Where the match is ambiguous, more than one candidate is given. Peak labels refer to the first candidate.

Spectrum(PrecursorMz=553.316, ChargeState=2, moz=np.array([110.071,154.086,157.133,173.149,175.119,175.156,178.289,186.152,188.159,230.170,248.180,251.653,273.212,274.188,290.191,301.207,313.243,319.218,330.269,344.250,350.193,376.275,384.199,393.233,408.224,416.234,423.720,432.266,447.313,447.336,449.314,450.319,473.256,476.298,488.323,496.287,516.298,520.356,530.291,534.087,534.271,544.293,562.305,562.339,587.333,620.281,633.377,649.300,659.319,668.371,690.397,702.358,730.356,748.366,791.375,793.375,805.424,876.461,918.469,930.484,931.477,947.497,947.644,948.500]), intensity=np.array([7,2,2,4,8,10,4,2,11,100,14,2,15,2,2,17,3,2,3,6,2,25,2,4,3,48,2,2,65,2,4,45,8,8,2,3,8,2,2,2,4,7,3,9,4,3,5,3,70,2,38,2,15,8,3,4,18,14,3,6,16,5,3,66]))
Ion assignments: y1 +K(+229.16) 376.275 | y2 +A 447.313 | y3 +D 562.339 | y4 +A 633.377 | y5 +G 690.397 | y6 +D 805.424 | b1 +(+229.16)-A 301.207 | b2 +D 416.234 | b3 +G 473.256 | b4 +A 544.293 | b5 +D 659.319 | b6 +A 730.356 | a1 273.212 | a4 516.298 | a6 702.358 | cleaved tag 230.170
Best hit: (+229.16)-ADGADAK(+229.16) - very high
Elemental formula: C41[13C]8H82N10[15N]2O16
Theoretical neutral mass: 1104.6181 Da
Explained intensity: 59%
Bond coverage: 6 of 6
Source protein: Myosin-9 (Myh9, Q8VDD5)
Protein positions: 1951-1957
Taxon: Mus musculus

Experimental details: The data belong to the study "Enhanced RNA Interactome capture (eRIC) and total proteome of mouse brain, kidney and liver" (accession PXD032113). Source organism: Mus musculus. Recorded for this sample: strain: C57BL/6J; genotype: wild type. The protease here was trypsin. Measured on Orbitrap Fusion Lumos.